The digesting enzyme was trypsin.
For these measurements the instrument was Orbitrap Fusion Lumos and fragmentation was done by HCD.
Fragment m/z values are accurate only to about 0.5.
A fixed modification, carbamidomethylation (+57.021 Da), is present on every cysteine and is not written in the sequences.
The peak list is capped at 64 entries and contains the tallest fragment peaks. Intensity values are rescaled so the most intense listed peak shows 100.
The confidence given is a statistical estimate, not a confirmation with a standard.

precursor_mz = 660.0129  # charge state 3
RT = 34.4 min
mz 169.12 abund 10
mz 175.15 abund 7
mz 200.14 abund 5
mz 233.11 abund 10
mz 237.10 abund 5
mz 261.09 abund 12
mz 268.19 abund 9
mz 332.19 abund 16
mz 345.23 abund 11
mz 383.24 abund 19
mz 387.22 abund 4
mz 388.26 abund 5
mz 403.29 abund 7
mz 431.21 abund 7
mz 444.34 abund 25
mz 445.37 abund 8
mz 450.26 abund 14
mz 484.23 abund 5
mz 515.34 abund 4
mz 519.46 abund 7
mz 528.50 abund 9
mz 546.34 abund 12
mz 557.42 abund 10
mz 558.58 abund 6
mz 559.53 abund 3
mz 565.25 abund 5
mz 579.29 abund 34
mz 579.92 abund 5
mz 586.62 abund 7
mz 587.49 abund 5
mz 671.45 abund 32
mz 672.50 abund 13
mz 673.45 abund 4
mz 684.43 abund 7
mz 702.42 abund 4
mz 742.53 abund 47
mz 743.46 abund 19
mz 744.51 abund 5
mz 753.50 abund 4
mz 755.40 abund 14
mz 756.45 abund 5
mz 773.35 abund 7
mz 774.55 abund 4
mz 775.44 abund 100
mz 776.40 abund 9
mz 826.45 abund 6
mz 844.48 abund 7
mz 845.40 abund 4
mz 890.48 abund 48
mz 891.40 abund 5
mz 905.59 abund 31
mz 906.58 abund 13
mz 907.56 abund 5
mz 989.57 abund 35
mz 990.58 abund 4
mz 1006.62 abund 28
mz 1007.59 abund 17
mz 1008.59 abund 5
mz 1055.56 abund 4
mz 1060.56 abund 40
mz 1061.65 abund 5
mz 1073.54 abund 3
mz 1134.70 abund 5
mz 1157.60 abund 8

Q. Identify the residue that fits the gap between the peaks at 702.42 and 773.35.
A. With a residue mass of 71.04, alanine (A) matches the gap of 70.93.

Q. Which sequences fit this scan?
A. EEKDSLAAQTYANIVAVR
Estimated confidence: secure, 99%

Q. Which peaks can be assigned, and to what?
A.
mz,ion
175.15,y1
345.23,y3
387.22,b3
444.34,y4
445.37,y4 iso1
484.23,b4-H2O
528.50,b10-H2O^2
557.42,y5
671.45,y6
672.50,y6 iso1
684.43,b6-H2O
702.42,b6
742.53,y7
743.46,y7 iso1
755.40,b7-H2O
773.35,b7
774.55,b7 iso1
826.45,b8-H2O
844.48,b8
845.40,b8 iso1
905.59,y8
906.58,y8 iso1
989.57,y9-NH3
990.58,y9-NH3 iso1
1006.62,y9
1007.59,y9 iso1
1055.56,b10-H2O
1073.54,b10
1134.70,y10

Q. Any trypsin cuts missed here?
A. The enzyme failed to cut after K3, giving a count of 1.

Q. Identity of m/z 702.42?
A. Ion: b6. m/z: 702.42. Corresponds to the first 6 residues (EEKDSL), charge 1+.